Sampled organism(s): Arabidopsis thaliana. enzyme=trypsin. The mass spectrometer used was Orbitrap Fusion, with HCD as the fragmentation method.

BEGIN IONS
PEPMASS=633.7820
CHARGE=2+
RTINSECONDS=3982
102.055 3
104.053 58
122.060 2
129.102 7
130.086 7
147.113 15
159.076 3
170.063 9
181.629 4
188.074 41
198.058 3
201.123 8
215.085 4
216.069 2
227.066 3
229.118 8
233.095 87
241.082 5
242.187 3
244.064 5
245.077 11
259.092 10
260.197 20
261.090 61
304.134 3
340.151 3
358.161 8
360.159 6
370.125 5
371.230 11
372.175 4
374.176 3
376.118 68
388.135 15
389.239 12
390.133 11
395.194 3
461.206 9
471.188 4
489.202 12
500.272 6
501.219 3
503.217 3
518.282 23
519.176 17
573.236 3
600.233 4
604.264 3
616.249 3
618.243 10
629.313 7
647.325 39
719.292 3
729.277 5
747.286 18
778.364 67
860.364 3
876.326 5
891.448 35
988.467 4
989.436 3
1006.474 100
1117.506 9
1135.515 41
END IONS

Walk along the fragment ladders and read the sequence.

Precursor at m/z 633.7820 and 2+, hence neutral mass 1265.549 Da.

From a start of water plus a proton (19.018), the y ions read from the C-terminal end:
y1 147.113: +128.095 = K
y2 260.197: +113.084 = L/I
y3 389.239: +129.042 = E
y4 518.282: +129.043 = E
y5 647.325: +129.043 = E
y6 778.364: +131.039 = M
y7 891.448: +113.084 = L/I
y8 1006.474: +115.026 = D
y9 1135.515: +129.041 = E
From: last y ion; to: whole peptide (MH+); difference: 131.04 = M

Stepping through the b ions from the N-terminus, beginning from a proton (1.007):
b2 261.090: +260.083 = possibly E + M
b3 376.118: +115.028 = D
b4 489.202: +113.084 = L/I

matched_peptide = MEDLMEEEIK; calculated_mass = 1265.552 Da. The steps do not tell L from I, so the letters chosen there are not shown by the ladders.

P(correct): 0.99
Ion assignments:
1006.47 → y_8+
233.10 → a_2+
376.12 → b_3+
778.36 → y_6+
261.09 → b_2+
104.05 → M immonium
1135.52 → y_9+
647.33 → y_5+
891.45 → y_7+
518.28 → y_4+
260.20 → y_2+
519.18 → internal MEEE
388.14 → internal EEE
147.11 → y_1+
489.20 → b_4+
389.24 → y_3+
390.13 → internal MEE
245.08 → internal ED
371.23 → y_3-H2O+
259.09 → internal EE
461.21 → a_4+
1117.51 → y_9-H2O+
201.12 → internal DL-CO
358.16 → internal EDL
229.12 → internal DL
129.10 → y_1-H2O+
629.31 → y_5-H2O+
130.09 → y_1-NH3+
360.16 → internal DLM
500.27 → y_4-H2O+
370.13 → internal EEE-H2O
241.08 → internal EE-H2O
471.19 → b_4-H2O+
988.47 → y_8-H2O+
372.18 → internal EEI
374.18 → internal LME
102.06 → E immonium
227.07 → internal ED-H2O
501.22 → internal EEEI
340.15 → internal EDL-H2O
242.19 → y_2-H2O+
503.22 → internal LMEE